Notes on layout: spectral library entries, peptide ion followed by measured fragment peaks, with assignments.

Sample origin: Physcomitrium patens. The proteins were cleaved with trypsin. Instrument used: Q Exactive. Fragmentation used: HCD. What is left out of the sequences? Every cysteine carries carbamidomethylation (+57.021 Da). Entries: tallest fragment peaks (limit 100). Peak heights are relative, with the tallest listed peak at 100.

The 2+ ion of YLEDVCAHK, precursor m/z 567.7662
102.055	5	imm(E)
110.072	7	imm(H)
129.102	8	y1-H2O
136.076	100	imm(Y)
147.112	5	y1
223.518	4	?
227.292	4	?
231.077	11	?
249.159	65	a2
252.758	3	?
277.153	17	b2
284.171	11	y2
313.100	6	?
342.131	6	?
420.683	6	y7-H2O(2+)
429.200	6	?
486.231	6	y8(2+)
531.224	4	?
558.278	4	?
591.298	7	?
614.306	10	y5
729.332	13	y6
779.948	4	?
840.370	8	y7-H2O
857.408	5	?
858.381	43	y7
971.456	7	y8
Match confidence: almost certain